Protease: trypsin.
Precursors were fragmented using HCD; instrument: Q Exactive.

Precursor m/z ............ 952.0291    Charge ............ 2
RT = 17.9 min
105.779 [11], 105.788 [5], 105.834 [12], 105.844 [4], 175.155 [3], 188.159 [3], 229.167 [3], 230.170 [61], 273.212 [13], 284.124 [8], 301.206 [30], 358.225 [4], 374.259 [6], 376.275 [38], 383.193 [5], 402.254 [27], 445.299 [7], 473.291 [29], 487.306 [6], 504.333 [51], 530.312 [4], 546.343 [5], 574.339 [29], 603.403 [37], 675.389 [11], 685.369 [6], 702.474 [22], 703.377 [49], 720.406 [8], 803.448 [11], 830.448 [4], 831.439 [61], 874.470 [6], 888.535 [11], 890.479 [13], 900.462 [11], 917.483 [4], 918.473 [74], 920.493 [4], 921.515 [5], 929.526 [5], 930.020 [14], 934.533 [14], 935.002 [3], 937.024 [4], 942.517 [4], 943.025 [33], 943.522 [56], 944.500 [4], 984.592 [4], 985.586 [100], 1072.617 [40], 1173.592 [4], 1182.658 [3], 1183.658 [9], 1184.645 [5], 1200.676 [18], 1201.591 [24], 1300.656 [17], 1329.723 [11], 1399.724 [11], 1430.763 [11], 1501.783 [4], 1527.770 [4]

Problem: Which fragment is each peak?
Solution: 985.59 [y7], 918.47 [b7], 831.44 [b6], 230.17 [intact tag], 943.52 [prec-17(2+)], 504.33 [y2], 703.38 [b5], 1072.62 [y8], 376.28 [y1], 603.40 [y3], 943.03 [prec-18(2+)], 301.21 [b1], 574.34 [b4], 473.29 [b3], 402.25 [b2], 1201.59 [b10], 702.47 [y4], 1200.68 [y9], 1300.66 [b11], 890.48 [a7], 273.21 [a1], 1329.72 [y10], 675.39 [a5], 1430.76 [y11], 888.54 [y6], 803.45 [a6], 1399.72 [b12], 900.46 [b7-18], 1183.66 [y9-17], 284.12 [int. PGE], 445.30 [a3], 487.31 [y2-17], 685.37 [b5-18], 374.26 [a2], 546.34 [a4], 383.19 [int. PGEV], 1527.77 [b13], 1173.59 [a10], 1182.66 [y9-18]

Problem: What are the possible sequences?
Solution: [TMT6plex]-ATATEQSPGEVVQK[TMT6plex] [99%]

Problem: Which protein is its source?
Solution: 3-oxoacyl-[acyl-carrier-protein] reductase, chloroplastic (At1g24360, P33207), residues 60 to 73 (shared; other genes: 2).

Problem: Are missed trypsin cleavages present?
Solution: No missed cleavages.